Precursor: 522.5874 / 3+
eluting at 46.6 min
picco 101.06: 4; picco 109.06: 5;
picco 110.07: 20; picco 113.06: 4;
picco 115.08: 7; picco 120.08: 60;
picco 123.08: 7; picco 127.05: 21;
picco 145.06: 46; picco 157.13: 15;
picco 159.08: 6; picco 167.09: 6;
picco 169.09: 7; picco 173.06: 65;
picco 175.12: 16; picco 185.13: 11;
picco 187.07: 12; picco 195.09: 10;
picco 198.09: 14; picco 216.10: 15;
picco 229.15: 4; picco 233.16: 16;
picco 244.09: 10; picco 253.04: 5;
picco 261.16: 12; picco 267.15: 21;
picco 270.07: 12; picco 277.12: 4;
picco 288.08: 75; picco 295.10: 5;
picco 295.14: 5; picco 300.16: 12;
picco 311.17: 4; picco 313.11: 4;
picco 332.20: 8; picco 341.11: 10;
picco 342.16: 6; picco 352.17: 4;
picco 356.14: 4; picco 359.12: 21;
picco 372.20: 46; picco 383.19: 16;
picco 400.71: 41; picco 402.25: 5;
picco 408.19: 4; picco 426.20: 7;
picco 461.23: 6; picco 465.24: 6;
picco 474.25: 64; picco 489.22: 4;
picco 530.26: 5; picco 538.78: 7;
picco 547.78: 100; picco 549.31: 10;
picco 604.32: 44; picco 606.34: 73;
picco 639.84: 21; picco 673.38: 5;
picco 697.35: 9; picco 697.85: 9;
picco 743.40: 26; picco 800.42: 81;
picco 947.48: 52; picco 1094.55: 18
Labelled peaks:
- immonium H, 110.07
- immonium F, 120.08
- a2, 145.06
- internal-AL-CO, 157.13
- internal-DA-CO, 159.08
- internal-GH-CO, 167.09
- b2, 173.06
- y1, 175.12
- internal-AL, 185.13
- internal-DA, 187.07
- internal-GH, 195.09
- internal-LF-CO, 233.16
- internal-GDA, 244.09
- internal-LF, 261.16
- internal-FF-CO, 267.15
- b3-H2O, 270.07
- b3, 288.08
- internal-FF, 295.14
- internal-DAL, 300.16
- internal-ALF, 332.20
- b4-H2O, 341.11
- internal-FGH, 342.16
- internal-FFG, 352.17
- b4, 359.12
- y6++, 372.20
- y7++, 400.71
- y3, 402.25
- y12+++, 465.24
- y8++, 474.25
- internal-FFGH, 489.22
- y9++, 547.78
- y4, 549.31
- y10++, 604.32
- y5, 606.34
- y11++, 639.84
- y12++, 697.35
- y12++ isotope, 697.85
- y6, 743.40
- y7, 800.42
- y8, 947.48
- y9, 1094.55
Interpretation: DGDALFFGHGFNIR 99%
Modifications: none | Monoisotopic mass: 1564.7423 Da | Mass error: -1.2 ppm | Bonds covered: 11 of 13 | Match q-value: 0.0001 | Protein: Ketol-acid reductoisomerase (NADP(+)) (ilvC, A0A2A2UH05) | Residues: 100-113 | Taxon: Streptomyces albidoflavus | Measured neutral mass: 1564.740 Da | Stretches of unproven order: D1-G2, N12-I13

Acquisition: For digestion, trypsin was used. The instrument was Orbitrap Exploris 480, and the fragmentation method was HCD.